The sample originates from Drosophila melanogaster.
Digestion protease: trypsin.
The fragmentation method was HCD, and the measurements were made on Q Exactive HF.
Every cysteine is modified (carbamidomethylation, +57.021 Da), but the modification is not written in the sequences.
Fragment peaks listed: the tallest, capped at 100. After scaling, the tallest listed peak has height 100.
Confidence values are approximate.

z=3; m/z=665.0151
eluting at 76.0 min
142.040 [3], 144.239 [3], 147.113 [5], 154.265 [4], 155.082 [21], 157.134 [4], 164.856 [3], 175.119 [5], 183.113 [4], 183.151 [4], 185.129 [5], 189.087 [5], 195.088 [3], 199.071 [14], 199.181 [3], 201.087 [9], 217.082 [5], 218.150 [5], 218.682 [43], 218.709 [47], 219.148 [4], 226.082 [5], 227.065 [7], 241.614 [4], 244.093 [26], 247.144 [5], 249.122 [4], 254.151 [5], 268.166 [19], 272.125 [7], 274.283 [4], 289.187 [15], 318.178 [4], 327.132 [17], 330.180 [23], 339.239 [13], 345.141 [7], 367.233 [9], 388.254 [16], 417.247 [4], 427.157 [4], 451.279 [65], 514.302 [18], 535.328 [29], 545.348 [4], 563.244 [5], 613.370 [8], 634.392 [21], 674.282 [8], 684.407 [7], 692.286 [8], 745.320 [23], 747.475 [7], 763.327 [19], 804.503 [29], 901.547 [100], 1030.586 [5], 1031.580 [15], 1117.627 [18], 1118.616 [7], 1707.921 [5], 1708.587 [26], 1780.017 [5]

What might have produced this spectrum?
DQTFAEALSEPGLVFVAAK
ID confidence: 99%

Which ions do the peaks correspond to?
901.55 (y9), 451.28 (y9++), 804.50 (y8), 535.33 (y5), 244.09 (b2), 745.32 (b7-H2O), 634.39 (y6), 155.08 (PG internal), 763.33 (b7), 268.17 (y5++), 514.30 (PGLVF internal), 1117.63 (y11), 327.13 (b3-H2O), 388.25 (y4), 289.19 (y3), 199.07 (SE-H2O internal), 367.23 (PGLV internal), 201.09 (AE internal), 692.29 (b6), 613.37 (PGLVFV internal), 674.28 (b6-H2O), 272.13 (AEA internal), 227.07 (b2-NH3), 747.48 (y7), 345.14 (b3), 247.14 (VF internal), 1030.59 (y10), 563.24 (b5), 217.08 (SE internal), 226.08 (b2-H2O), 218.15 (y2), 185.13 (AL internal), 189.09 (SE-CO internal), 147.11 (y1), 219.15 (VF-CO internal), 417.25 (GLVF internal), 157.13 (AL-CO internal), 249.12 (TF internal)